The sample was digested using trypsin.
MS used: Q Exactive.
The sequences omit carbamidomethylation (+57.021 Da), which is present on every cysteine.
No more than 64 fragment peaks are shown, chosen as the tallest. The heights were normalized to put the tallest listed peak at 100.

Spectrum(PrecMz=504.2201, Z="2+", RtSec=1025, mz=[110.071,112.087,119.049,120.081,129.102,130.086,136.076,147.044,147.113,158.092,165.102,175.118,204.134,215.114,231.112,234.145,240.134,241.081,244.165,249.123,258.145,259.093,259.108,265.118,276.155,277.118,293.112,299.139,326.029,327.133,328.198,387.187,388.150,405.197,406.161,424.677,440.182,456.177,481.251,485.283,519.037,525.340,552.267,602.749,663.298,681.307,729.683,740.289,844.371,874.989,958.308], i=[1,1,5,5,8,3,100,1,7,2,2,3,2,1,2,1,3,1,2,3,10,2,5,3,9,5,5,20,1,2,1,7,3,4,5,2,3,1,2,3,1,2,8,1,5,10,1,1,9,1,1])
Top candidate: YYEFEEK (99%)
Chemical formula: C48H62N8O16
Intensity explained: 85%
Cleavages seen: 6 of 6
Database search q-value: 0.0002
Order not fixed by the main ion series: none
Assigned peaks: {"120.081": "F immonium", "129.102": "y1-H2O", "130.086": "y1-NH3", "136.076": "Y immonium", "147.113": "y1", "241.081": "int EE-H2O", "249.123": "int EF-CO", "258.145": "y2-H2O", "259.093": "int EE", "259.108": "int EF-H2O", "265.118": "int YE-CO", "276.155": "y2", "277.118": "int EF", "293.112": "int YE", "299.139": "a2", "327.133": "b2", "387.187": "y3-H2O", "388.150": "int EFE-H2O", "405.197": "y3", "406.161": "int EFE", "440.182": "int YEF", "456.177": "b3", "552.267": "y4", "663.298": "y5-H2O", "681.307": "y5", "844.371": "y6"}